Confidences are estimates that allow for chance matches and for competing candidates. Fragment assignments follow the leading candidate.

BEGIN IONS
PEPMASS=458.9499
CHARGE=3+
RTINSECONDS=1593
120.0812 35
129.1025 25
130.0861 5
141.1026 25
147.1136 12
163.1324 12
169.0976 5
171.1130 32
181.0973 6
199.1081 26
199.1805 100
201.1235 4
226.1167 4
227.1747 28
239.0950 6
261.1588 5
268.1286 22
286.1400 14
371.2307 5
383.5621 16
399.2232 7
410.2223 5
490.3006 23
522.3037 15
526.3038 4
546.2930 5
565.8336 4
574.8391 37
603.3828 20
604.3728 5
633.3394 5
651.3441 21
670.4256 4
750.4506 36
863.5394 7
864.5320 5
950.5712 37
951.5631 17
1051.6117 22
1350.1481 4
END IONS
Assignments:
y_1	147.11
y_4	490.30
y_5	603.38
y_6	750.45
y_7	863.54
y_8	950.57
y_9	1051.61
y_9(2+)	526.30
y_10(2+)	574.84
y_10(3+)	383.56
b_2	227.17
y_1-H2O	129.10
y_1-NH3	130.09
y_10-H2O(2+)	565.83
a_2	199.18
internal PT-CO	171.11
internal PT-H2O	181.10
internal PT	199.11
internal SI	201.12
internal IF	261.16
internal PTS-H2O	268.13
internal PTS	286.14
internal LPTS	399.22
internal PTSIF	546.29
immonium F	120.08
Match: ILPTSIFLTNKK - 0.99
Chemical formula: C65H111N15O17; Organism: Homo sapiens; Residues the ladder does not order: T9-K11

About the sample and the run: The sample derives from Homo sapiens. Sample details: run type: fraction series; strain: Hep3B; material: cells; health: hepatocellular carcinoma; method: Q Exactive, data-dependent LC-MS/MS; fraction: fraction 23. Ion dissociation was performed by HCD.